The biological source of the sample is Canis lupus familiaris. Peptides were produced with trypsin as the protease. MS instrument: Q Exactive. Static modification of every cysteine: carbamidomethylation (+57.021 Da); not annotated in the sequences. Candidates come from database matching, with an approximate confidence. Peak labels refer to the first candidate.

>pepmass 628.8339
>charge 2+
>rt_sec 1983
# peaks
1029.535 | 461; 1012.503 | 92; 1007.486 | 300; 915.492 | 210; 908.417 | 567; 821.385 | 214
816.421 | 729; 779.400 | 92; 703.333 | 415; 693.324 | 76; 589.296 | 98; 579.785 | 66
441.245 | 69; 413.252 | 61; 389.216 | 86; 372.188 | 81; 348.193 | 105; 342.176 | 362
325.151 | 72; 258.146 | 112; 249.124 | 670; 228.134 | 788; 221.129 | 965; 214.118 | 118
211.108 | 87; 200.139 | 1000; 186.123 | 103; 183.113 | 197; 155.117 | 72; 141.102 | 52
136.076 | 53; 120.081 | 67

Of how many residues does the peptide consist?
Its length is 11 residues.

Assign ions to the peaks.
186.123  internal NV-CO
200.139  a2
211.108  b2-NH3
214.118  internal NV
228.134  b2
258.146  y2-NH3
325.151  b3-NH3
342.176  b3
372.188  y3-NH3
389.216  y3
413.252  a4
441.245  b4
589.296  y5
703.333  y6
816.421  y7
915.492  y8
1012.503  y9-NH3
1029.535  y9

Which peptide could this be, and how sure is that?
#1 NLNVLNAENQK - near certain, 99%
Apparently also in the isolation window: TFVSGACDASIK (2+), giving b2 249.124, b3 348.193, y6 693.324, y8 821.385, y9 908.417, y10 1007.486